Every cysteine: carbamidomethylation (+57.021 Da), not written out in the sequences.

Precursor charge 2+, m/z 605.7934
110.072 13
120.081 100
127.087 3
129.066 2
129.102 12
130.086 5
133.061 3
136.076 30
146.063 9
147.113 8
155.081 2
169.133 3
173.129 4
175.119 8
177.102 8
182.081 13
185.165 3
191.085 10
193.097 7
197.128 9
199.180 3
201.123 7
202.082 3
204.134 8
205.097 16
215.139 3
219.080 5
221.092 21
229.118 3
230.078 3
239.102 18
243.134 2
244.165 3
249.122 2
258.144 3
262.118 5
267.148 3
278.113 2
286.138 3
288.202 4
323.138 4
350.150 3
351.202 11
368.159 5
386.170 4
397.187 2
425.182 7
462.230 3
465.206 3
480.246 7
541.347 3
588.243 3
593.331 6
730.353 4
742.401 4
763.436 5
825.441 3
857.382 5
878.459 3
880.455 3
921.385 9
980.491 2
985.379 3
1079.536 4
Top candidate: MSNDGLIEFGK
Posterior probability: 0.99
Error: +1.9 ppm
Bond coverage: 9 of 10
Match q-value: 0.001
Measured neutral mass: 1209.572 Da
Residues whose order the peaks leave open: G5-L6
Matched peaks:
mz,ion
147.113,y1+
204.134,y2+
351.202,y3+
480.246,y4+
593.331,y5+
763.436,y7+
878.459,y8+
1079.536,y10+
219.080,b2+
129.102,y1-H2O+
130.086,y1-NH3+
462.230,y4-H2O+
191.085,a2+
286.138,int DGL
120.081,imm. F

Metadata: Species listed for the study: Spodoptera frugiperda and Trichoplusia ni. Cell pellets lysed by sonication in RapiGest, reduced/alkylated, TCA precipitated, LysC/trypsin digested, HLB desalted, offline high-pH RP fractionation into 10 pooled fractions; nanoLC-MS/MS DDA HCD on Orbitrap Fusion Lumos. Experimental condition: strain: Sf21; material: cells; extract: tryptic peptides, high pH reversed-phase prefractionated; method: MaxQuant Andromeda peak list, HCD FTMS. Peptides were generated by digestion with trypsin. These are deconvoluted peaks, so an ion of higher charge, the precursor included, can appear at its 1+ m/z.